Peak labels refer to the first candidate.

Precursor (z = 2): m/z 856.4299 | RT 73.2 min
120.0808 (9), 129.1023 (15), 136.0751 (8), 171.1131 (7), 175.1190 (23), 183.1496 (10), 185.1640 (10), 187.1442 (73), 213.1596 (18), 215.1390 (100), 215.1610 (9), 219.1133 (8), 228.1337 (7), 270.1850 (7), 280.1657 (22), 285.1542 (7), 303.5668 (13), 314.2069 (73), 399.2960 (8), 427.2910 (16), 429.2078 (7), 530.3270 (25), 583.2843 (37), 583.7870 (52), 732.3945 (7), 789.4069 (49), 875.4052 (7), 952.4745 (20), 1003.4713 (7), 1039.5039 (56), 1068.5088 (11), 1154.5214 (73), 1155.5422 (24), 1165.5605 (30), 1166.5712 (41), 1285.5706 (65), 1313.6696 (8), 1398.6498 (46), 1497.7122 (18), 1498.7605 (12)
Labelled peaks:
immonium Y	136.0751
y1+	175.1190
internal IV-CO	185.1640
a2+	187.1442
internal IV	213.1596
b2+	215.1390
b3+	314.2069
a4+	399.2960
b4+	427.2910
y4+	530.3270
y6+	732.3945
y7+	789.4069
y8+	952.4745
y9+	1039.5039
y10+	1154.5214
y11+	1285.5706
y12+	1398.6498
y13+	1497.7122
Shortlist:
1) TIVLMDSYGSDLLER	firm, 99%
Mods: none; Calculated monoisotopic mass: 1710.8498 Da; Intensity explained: 66%; Cleavages seen: 10 of 14; From protein: Long-chain-fatty-acid--CoA ligase (ACSL1, A0AAA9TPD6); Position in protein: 294-308; Protein's organism: Bos taurus; Order taken from the database: T1-I2, S10-D11, L12-E14

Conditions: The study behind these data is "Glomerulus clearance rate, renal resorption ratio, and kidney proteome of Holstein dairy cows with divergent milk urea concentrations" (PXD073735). The sample was obtained from Bos taurus. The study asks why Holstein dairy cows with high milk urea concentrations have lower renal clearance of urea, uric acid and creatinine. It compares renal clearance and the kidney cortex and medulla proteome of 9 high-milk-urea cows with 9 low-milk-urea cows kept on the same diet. The peptides come from proteins digested with trypsin. Mass spectrometer: Q Exactive HF.